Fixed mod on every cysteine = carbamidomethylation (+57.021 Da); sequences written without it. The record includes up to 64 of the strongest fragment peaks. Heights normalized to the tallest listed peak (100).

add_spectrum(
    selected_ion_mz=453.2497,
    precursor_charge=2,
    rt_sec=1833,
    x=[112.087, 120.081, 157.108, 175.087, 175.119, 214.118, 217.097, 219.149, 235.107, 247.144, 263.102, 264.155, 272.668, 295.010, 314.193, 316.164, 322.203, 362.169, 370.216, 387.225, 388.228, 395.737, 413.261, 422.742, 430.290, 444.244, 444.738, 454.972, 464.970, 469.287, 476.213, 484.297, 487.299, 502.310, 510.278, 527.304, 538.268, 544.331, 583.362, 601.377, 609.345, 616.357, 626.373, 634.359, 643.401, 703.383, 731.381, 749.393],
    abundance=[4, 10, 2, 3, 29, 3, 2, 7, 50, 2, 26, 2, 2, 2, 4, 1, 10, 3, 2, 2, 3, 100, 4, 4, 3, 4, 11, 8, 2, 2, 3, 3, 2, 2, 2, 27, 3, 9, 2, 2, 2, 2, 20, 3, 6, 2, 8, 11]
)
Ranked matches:
1) DFVNVRR (98%)
PTMs: none | Calculated monoisotopic mass: 904.4879 Da | Precursor neutral mass: 904.485 Da | Order not shown by the fragments: V5-R6
Peaks accounted for: 175.12 [y1]; 430.29 [y3]; 544.33 [y4]; 272.67 [y4^2]; 643.40 [y5]; 322.20 [y5^2]; 395.74 [y6^2]; 263.10 [b2]; 362.17 [b3]; 476.21 [b4]; 731.38 [b6]; 157.11 [y1-H2O]; 314.19 [y2-NH3]; 413.26 [y3-NH3]; 527.30 [y4-NH3]; 264.16 [y4-NH3^2]; 626.37 [y5-NH3]; 387.23 [y6-NH3^2]; 235.11 [a2]; 703.38 [a6]; 444.24 [prec-H2O^2]; 444.74 [prec-NH3^2]; 214.12 [int. VN]; 219.15 [int. FV-CO]; 247.14 [int. FV]; 370.22 [int. NVR]; 469.29 [int. VNVR]; 112.09 [immonium R-NH3]; 120.08 [immonium F]

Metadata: Source organism: Homo sapiens. Protease used: trypsin. Fragmented using HCD.